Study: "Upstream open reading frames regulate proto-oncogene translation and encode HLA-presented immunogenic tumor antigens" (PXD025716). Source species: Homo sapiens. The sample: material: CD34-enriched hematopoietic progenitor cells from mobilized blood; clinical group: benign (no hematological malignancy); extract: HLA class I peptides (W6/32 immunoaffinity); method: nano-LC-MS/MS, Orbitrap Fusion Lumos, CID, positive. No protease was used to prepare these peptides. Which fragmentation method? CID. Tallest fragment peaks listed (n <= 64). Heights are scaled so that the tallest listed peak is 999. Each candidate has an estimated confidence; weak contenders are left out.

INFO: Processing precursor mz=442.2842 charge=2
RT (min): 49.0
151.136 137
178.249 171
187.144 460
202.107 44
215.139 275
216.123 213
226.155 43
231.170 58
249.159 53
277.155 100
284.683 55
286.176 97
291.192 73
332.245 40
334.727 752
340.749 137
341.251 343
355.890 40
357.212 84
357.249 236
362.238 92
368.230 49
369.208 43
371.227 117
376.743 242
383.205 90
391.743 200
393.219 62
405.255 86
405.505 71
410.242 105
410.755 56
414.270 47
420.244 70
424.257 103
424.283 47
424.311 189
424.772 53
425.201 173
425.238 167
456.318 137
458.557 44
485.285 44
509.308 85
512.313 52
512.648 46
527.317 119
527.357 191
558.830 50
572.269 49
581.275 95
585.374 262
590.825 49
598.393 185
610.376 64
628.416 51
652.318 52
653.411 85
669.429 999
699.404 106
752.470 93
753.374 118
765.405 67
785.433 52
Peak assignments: 187.144 (a2); 215.139 (b2); 286.176 (b3); 357.212 (b4); 357.249 (y3); 410.242 (b5-H2O); 456.318 (y4); 509.308 (b6-H2O); 527.317 (b6); 527.357 (y5); 598.393 (y6); 669.429 (y7); 752.470 (b8)
Sequence: TLAAAVPKI
Confidence in the match: 99%
Calculated mass: 882.5539 Da; Protein: Huntingtin (HTT, P42858); Observed mass: 882.554 Da; Residues the ladder does not order: T1-L2, P7-K8